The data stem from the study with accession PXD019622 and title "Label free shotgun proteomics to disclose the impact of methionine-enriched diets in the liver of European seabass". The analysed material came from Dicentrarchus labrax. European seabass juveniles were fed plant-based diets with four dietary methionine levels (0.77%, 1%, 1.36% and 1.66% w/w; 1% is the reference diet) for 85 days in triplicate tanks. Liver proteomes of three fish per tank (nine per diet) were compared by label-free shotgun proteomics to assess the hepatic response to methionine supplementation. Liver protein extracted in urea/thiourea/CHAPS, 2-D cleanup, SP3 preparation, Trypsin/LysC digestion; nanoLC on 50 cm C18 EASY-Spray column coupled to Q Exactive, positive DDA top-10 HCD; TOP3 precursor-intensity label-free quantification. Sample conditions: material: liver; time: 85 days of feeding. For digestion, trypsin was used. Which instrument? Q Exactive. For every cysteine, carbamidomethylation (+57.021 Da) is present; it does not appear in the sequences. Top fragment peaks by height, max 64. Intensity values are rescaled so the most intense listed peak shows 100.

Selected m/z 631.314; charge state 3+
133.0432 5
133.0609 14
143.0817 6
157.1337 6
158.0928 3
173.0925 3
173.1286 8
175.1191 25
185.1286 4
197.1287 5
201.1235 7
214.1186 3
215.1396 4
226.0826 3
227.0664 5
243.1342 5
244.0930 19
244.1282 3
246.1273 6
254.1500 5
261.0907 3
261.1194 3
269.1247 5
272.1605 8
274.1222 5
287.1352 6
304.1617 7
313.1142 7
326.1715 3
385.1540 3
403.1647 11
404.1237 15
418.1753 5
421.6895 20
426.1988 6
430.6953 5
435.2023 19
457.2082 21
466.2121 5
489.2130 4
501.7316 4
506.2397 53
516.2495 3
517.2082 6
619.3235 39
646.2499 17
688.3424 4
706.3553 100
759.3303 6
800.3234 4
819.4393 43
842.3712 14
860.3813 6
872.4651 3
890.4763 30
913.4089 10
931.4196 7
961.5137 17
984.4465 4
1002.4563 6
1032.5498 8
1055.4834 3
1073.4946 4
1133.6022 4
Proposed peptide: DQCLELTAAALSLAMER, probability 0.99
Modifications: only the fixed ones; Observed mass: 1890.920 Da; Stretches of unproven order: D1-Q2
Peaks accounted for: 706.3553 [y(6)]; 506.2397 [y(4)]; 819.4393 [y(7)]; 619.3235 [y(5)]; 890.4763 [y(8)]; 175.1191 [y(1)]; 435.2023 [y(3)]; 244.0930 [b(2)]; 961.5137 [y(9)]; 646.2499 [b(5)]; 404.1237 [b(3)]; 842.3712 [b(7)-H2O]; 403.1647 [internal CLE]; 913.4089 [b(8)-H2O]; 173.1286 [internal LS-CO]; 272.1605 [internal ALS]; 1032.5498 [y(10)]; 931.4196 [b(8)]; 304.1617 [y(2)]; 201.1235 [internal LS]; 860.3813 [b(7)]; 246.1273 [internal CL-CO]; 759.3303 [b(6)]; 517.2082 [b(4)]; 287.1352 [y(2)-NH3]; 1002.4563 [b(9)]; 157.1337 [internal AL-CO]; 143.0817 [internal AA]; 274.1222 [internal CL]; 227.0664 [b(2)-NH3]; 254.1500 [internal ALS-H2O]; 133.0432 [immonium C(cam)]; 418.1753 [y(3)-NH3]; 243.1342 [internal LE]; 197.1287 [internal LT-H2O]; 185.1286 [internal AL]; 1073.4946 [b(10)]; 489.2130 [y(4)-NH3]; 688.3424 [y(6)-H2O]; 1133.6022 [y(11)]; 984.4465 [b(9)-H2O]; 215.1396 [internal LT]; 226.0826 [b(2)-H2O]; 158.0928 [y(1)-NH3]; 173.0925 [internal TA]; 872.4651 [y(8)-H2O]; 261.0907 [internal ME]; 385.1540 [internal CLE-H2O]; 214.1186 [internal AAA]; 244.1282 [internal TAA]; 1055.4834 [b(10)-H2O]; 516.2495 [internal CLEL]